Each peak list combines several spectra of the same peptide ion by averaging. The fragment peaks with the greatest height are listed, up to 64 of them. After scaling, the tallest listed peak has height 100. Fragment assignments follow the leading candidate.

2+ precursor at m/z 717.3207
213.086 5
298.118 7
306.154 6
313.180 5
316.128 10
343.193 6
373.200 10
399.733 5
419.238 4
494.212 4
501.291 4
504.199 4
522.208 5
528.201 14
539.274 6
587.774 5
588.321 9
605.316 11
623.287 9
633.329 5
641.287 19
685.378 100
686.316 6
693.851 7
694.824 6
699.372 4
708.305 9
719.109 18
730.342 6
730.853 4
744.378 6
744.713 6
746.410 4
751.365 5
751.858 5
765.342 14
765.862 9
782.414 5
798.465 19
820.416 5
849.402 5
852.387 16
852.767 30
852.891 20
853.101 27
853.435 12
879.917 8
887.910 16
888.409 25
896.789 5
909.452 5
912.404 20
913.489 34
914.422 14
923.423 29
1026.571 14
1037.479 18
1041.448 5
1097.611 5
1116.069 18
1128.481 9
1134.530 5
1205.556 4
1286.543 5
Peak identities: {"y2": 306.154, "y3": 419.238, "a5": 494.212, "b5-H2O": 504.199, "b5": 522.208, "y4": 605.316, "p-H2O++": 708.305, "y5": 765.342, "y6": 912.404, "y7": 1041.448, "b9": 1128.481, "y10": 1286.543}
Interpretation: FGTSEFC[Carbamidomethyl]WLMR, probability 0.90
PTMs: carbamidomethylation on C7 | Calculated mass: 1432.6268 Da | Matched intensity: 13% | Residues whose order the peaks leave open: G2-S4, M10-R11

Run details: The sample was taken from Zea mays. Fragmentation used: CID.